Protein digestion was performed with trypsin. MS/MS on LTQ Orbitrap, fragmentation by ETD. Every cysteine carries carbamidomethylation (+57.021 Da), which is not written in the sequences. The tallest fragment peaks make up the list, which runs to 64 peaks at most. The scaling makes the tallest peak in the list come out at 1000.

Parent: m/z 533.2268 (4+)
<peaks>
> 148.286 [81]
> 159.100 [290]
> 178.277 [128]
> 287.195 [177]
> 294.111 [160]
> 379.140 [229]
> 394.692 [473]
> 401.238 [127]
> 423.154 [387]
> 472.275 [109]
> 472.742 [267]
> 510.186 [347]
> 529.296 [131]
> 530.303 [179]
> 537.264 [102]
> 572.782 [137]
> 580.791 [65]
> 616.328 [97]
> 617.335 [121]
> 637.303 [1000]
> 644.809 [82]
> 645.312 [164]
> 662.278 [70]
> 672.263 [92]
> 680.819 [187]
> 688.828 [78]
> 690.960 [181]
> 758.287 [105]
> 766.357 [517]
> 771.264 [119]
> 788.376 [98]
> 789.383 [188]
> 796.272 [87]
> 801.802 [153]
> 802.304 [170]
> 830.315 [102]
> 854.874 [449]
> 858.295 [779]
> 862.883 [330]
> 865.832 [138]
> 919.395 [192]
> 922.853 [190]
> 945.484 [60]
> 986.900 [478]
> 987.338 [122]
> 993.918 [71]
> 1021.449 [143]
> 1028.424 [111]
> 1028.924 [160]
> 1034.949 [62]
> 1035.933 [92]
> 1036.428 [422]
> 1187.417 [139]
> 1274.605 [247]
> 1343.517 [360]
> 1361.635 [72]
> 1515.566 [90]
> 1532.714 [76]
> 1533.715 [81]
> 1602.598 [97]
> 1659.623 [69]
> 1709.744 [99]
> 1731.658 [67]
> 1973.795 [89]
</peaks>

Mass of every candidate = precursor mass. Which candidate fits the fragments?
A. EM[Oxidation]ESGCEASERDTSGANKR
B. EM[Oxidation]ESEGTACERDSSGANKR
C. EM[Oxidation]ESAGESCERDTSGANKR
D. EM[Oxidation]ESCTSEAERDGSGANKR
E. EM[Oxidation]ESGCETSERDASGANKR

Selected: D, EM[Oxidation]ESCTSEAERDGSGANKR.

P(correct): 0.99
Labelled peaks: z1 = 159.100, z2 = 287.195, z3 = 401.238, z4 = 472.275, z5 = 529.296, z6 = 616.328, z8 = 788.376, z8²⁺ = 394.692, z9²⁺ = 472.742, z10²⁺ = 537.264, z11²⁺ = 572.782, z12²⁺ = 637.303, z13²⁺ = 680.819, z16²⁺ = 854.874, z17²⁺ = 919.395, z18³⁺ = 662.278, c2 = 294.111, c3 = 423.154, c4 = 510.186, c6 = 771.264, c7 = 858.295, c8 = 987.338, c10 = 1187.417, c11 = 1343.517, c11²⁺ = 672.263, c13 = 1515.566, c13²⁺ = 758.287, c14 = 1602.598, c14²⁺ = 801.802, c15 = 1659.623, c15²⁺ = 830.315, c16²⁺ = 865.832, c17²⁺ = 922.853, c18²⁺ = 986.900, z5+H = 530.303, z6+H = 617.335, z8+H = 789.383, z9+H = 945.484, z12+H = 1274.605, z13+H = 1361.635, z16+H = 1709.744, c14²⁺ M+1 = 802.304